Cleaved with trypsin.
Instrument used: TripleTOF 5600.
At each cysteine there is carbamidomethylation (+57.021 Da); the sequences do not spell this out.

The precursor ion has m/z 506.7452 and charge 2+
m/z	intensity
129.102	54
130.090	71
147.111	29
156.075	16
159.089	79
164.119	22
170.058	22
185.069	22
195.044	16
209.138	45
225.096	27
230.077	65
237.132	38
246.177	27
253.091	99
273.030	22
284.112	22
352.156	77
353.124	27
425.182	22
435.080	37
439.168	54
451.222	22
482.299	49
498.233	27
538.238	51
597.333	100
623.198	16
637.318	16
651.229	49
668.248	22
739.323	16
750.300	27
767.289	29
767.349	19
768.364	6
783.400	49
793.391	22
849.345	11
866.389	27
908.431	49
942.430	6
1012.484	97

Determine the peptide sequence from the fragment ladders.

For precursor m/z 506.7452 and charge 2+: neutral mass 1011.476 Da.

Reading from the C-terminal end, the y series starts at water plus a proton (19.018):
y1 147.111: +128.093 = K
y2 246.177: +99.066 = V
y4 482.299: +236.122 = possibly H + V (order not shown)
y5 597.333: +115.034 = D
y6 783.400: +186.067 = W
Difference between MH+ and the last y ion: 229.08 = possibly D + N (order not shown)

The b series goes from the N-terminus, and its starting value is a proton (1.007):
b2 230.077: +229.070 = possibly D + N (order not shown)
b ion 668.248: +438.171 = unidentified residues
b ion 866.389: +198.141 = perhaps V + V
MH+ minus water minus the last b ion: 128.08 = K

Joining the ladders at b 668.248 and y 482.299: 137.06 = H
Joining the ladders at b 668.248 and y 246.177: 99.07 = V

Together the steps give [229.070 Da]WDHVVK, with each open stretch written as its mass.

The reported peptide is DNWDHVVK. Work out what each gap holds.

229.070 = DN (calculated 229.070)
The whole peptide comes to 1011.477 Da, against 1011.476 measured.

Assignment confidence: 0.99
Fragment annotation: 147.111 [y1], 246.177 [y2], 482.299 [y4], 597.333 [y5], 783.400 [y6], 230.077 [b2], 668.248 [b5], 866.389 [b7], 129.102 [y1-H2O], 849.345 [b7-NH3], 425.182 [b7-NH3(2+)], 498.233 [parent-NH3(2+)], 352.156 [int DHV], 439.168 [int WDH], 538.238 [int WDHV], 159.089 [immonium W]